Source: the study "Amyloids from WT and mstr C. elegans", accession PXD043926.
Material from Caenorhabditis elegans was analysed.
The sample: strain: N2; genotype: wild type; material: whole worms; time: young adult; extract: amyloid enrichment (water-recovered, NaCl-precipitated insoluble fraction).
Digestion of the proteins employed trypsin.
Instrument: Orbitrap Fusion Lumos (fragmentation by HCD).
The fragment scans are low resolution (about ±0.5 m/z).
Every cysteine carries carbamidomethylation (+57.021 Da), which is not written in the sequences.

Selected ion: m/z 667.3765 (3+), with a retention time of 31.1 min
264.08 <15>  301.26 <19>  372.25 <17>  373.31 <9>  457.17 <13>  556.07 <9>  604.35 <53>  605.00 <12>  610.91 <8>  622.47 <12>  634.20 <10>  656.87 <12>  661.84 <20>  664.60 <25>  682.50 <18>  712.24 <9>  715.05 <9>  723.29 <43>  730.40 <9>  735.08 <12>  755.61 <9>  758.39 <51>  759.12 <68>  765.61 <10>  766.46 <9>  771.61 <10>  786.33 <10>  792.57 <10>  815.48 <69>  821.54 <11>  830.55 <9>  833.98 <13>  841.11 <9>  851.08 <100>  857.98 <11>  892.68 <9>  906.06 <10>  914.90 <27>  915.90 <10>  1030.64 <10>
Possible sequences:
* TAQAIADSVLAEAKKAVSAR, 90%
Modifications: none | Calculated mass: 1999.1062 Da | Bond coverage: 6 of 19 | Neutral mass: 1999.108 Da
Peak identities:
- y8, 830.55
- y10, 1030.64
- y14++, 723.29
- y18++, 914.90
- b3, 301.26
- b4, 372.25
- a8, 730.40
- b8 or y15++, 758.39